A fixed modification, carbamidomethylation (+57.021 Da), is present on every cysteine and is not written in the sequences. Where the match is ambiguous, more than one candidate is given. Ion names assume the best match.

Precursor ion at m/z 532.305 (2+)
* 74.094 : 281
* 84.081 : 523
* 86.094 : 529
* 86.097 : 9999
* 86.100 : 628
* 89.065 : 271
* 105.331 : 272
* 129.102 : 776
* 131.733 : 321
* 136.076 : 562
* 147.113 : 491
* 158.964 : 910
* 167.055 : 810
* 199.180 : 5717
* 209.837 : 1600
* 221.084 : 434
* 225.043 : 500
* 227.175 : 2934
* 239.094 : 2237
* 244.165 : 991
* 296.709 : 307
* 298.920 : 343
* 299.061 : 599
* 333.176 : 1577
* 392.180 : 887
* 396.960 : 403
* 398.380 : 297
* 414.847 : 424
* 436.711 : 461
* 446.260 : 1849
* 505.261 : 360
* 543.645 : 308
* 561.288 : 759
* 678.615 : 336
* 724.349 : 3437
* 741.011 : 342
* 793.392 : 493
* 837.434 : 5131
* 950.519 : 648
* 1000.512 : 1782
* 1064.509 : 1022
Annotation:
* 147.113 = y1
* 333.176 = y3
* 446.260 = y4
* 561.288 = y5
* 724.349 = y6
* 837.434 = y7
* 950.519 = y8
* 227.175 = b2
* 129.102 = y1-H2O
* 199.180 = a2
* 392.180 = internal IYD
* 505.261 = internal LIYD
* 84.081 = immonium K-NH3
* 86.097 = immonium L/I
* 136.076 = immonium Y
Peptide matches:
#1 LLIYDIGEK	0.99
Modifications: none; Formula: C50H82N10O15; Theoretical neutral mass: 1062.5961 Da; Backbone bonds with an ion: 7 of 8; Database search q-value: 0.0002; Protein match: YNCE-like beta-propeller domain-containing protein (NCAV_0415, A0A2K5APS5); Location: 548-556; Organism: Candidatus Nitrosocaldus; Neutral mass: 1062.595 Da

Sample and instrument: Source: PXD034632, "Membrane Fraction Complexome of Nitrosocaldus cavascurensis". Taxonomy: Candidatus Nitrosocaldus cavascurensis. Proteolytic enzyme: trypsin. Instrument for these spectra: Q Exactive HF. The software merged each recognised isotope cluster into one peak at charge 1.